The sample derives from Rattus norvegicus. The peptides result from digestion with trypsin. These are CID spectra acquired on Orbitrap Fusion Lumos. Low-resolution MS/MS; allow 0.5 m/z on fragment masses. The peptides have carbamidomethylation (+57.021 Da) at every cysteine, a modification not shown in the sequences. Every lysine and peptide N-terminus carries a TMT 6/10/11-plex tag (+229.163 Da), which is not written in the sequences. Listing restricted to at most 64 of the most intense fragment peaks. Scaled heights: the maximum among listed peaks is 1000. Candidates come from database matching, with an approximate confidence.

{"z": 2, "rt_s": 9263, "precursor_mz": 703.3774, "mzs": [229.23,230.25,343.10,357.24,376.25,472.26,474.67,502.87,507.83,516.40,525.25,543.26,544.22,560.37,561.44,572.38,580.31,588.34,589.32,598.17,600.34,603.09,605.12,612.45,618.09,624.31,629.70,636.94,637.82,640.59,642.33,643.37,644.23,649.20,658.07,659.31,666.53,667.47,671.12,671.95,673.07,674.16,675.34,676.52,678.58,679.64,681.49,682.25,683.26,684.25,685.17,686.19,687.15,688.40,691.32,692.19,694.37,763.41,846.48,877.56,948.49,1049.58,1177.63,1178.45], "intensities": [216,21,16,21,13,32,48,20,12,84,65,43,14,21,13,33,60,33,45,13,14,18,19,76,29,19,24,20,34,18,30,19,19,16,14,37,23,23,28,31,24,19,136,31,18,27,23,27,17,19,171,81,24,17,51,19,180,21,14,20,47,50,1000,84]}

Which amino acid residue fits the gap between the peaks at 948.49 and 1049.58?
Taking the difference yields 101.09, in agreement with threonine (T), residue mass 101.05.

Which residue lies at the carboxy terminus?
L/I, leucine or isoleucine.

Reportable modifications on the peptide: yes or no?
None to report.

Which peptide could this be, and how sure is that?
IEQYNATQPL
Estimated confidence: almost certain
Lower-ranked matches: none in contention

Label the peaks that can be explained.
y2 = 229.23; y3 = 357.24; b2 = 472.26; a3 = 572.38; parent-H2O^2 = 694.37; b4 = 763.41; b6 = 948.49; b7 = 1049.58; b8 = 1177.63; b8 M+1 = 1178.45

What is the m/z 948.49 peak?
At m/z 948.49 the ion is b6, which denotes the first 6 residues (IEQYNA), charge 1+.

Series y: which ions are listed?
y2 and y3.

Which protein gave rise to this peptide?
Ketohexokinase (Khk, Q02974), residues 153 to 162; number of other genes with the same peptide: 1.